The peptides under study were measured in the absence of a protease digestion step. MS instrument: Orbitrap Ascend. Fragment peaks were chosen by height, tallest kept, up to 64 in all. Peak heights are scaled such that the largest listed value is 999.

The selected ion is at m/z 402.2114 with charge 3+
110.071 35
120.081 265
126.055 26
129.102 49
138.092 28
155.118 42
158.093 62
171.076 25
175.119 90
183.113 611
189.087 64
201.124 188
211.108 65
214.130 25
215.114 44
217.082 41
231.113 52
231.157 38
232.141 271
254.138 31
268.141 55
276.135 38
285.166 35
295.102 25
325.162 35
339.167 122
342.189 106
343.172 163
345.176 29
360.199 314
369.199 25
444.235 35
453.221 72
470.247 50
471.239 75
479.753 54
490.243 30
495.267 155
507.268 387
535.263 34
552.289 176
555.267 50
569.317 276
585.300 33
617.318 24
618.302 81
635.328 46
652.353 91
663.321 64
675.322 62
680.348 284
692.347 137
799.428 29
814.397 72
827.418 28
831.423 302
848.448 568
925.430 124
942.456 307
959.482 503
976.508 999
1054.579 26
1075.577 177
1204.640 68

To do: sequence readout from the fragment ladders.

Precursor at m/z 402.2114 and 3+, hence neutral mass 1203.612 Da.

y ions in order from the C-terminus, measured from water plus a proton (19.018):
y1 175.119: +156.101 = R
y2 232.141: +57.022 = G
y3 360.199: +128.058 = Q
y4 507.268: +147.069 = F
y5 635.328: +128.060 = Q
y6 692.347: +57.019 = G
y7 848.448: +156.101 = R
y8 976.508: +128.060 = Q
y9 1075.577: +99.069 = V
Intact peptide (MH+) less the final y ion: 129.04 = E

The peptide EVQRGQFQGR is the match, with a theoretical mass of 1203.611 Da.

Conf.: confident
Ion assignments:
y1	175.119
y2	232.141
y3	360.199
y4	507.268
y4 2+	254.138
y5	635.328
y6	692.347
y7	848.448
y8	976.508
y9	1075.577
y1-NH3	158.093
y2-H2O	214.130
y2-NH3	215.114
y3-H2O	342.189
y3-NH3	343.172
y4-NH3	490.243
y5-NH3	618.302
y6-NH3	675.322
y7-NH3	831.423
y8-NH3	959.482
b2-H2O	211.108
b3-H2O	339.167
b4-H2O	495.267
b5-H2O	552.289
b6-H2O	680.348
b7-H2O	827.418
a2	201.124
internal-QF	276.135
internal-QR	285.166
internal-QRGQ	470.247
imm F	120.081